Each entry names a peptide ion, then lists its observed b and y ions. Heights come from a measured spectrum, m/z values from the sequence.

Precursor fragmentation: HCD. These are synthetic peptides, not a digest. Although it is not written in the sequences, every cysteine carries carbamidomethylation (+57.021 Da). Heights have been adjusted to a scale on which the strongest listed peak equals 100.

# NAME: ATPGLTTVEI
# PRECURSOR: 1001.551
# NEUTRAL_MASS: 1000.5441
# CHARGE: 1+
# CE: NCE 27
m/z 440.250: 7 b5
m/z 541.298: 14 b6
m/z 741.414: 24 b8
m/z 829.467: 100 y8
m/z 870.457: 11 b9
$$$$

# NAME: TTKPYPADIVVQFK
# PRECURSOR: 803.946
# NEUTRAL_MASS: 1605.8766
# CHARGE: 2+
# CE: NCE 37
m/z 147.113: 33 y1
m/z 203.103: 19 b2
m/z 294.181: 69 y2
m/z 331.198: 12 b3
m/z 422.240: 35 y3
m/z 428.250: 14 b4
m/z 437.719: 5 b8++
m/z 494.261: 7 b9++
m/z 508.792: 22 y9++
m/z 521.308: 81 y4
m/z 591.314: 7 b5
m/z 593.329: 7 b11++
m/z 620.377: 39 y5
m/z 688.366: 4 b6
m/z 702.898: 7 y12++
m/z 733.461: 29 y6
m/z 759.404: 4 b7
m/z 848.488: 20 y7
m/z 874.430: 19 b8
m/z 919.525: 16 y8
m/z 987.515: 15 b9
m/z 1016.578: 100 y9
m/z 1086.583: 7 b10
m/z 1179.641: 19 y10
m/z 1276.694: 56 y11
m/z 1404.789: 4 y12
$$$$

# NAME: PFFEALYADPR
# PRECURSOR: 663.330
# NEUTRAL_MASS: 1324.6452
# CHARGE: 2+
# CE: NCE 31
m/z 175.119: 4 y1
m/z 245.128: 18 b2
m/z 272.172: 100 y2
m/z 392.197: 7 b3
m/z 458.236: 2 y4
m/z 521.239: 8 b4
m/z 592.277: 10 b5
m/z 621.299: 7 y5
m/z 705.361: 7 b6
m/z 734.383: 6 y6
m/z 805.420: 9 y7
m/z 868.424: 2 b7
m/z 934.463: 7 y8
m/z 1054.488: 5 b9
m/z 1081.531: 14 y9
m/z 1228.600: 4 y10
$$$$

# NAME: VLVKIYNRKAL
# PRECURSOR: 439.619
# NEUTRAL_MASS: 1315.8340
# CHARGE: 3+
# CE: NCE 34
m/z 132.102: 7 y1
m/z 203.139: 3 y2
m/z 213.160: 39 b2
m/z 331.234: 3 y3
m/z 382.724: 6 y6++
m/z 439.266: 14 y7++
m/z 503.314: 80 y8++
m/z 552.848: 52 y9++
m/z 557.858: 3 b9++
m/z 601.378: 19 y5
m/z 609.390: 21 y10++
m/z 764.441: 99 y6
m/z 877.525: 100 y7
m/z 1005.620: 24 y8
m/z 1104.689: 1 y9
$$$$